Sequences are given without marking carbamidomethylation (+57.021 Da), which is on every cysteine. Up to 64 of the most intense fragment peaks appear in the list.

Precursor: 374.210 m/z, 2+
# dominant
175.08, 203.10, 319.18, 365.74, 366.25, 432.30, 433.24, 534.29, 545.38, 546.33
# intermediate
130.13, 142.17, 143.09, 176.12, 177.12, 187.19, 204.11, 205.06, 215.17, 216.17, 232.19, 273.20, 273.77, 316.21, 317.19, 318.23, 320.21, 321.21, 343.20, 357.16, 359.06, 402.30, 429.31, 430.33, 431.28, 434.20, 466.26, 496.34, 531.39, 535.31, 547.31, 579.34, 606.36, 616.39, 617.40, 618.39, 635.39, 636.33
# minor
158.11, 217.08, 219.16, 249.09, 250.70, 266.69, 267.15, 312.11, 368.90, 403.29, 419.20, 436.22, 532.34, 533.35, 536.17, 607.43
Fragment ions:
y2 232.19
y3 319.18
y4 432.30
y5 545.38
y5(2+) 273.20
y6 616.39
b2 203.10
b3 316.21
b4 429.31
y1-NH3 158.11
y2-NH3 215.17
a2 or y1 175.08
Peptide call: MALISGR [very high]
Formula: C31H58N10O9S
Share of listed intensity explained: 29%
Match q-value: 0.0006
Organism: Prymnesium parvum

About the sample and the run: The specimen is from Prymnesium parvum. Conditions of this sample: strain: 12B1; material: lyophilized cell pellet; extract: tryptic peptides (urea/SDS lysate). The enzyme used for digestion was trypsin. The mass spectrometer used was Orbitrap Fusion, with CID as the fragmentation method. Low-resolution MS/MS; allow 0.5 m/z on fragment masses.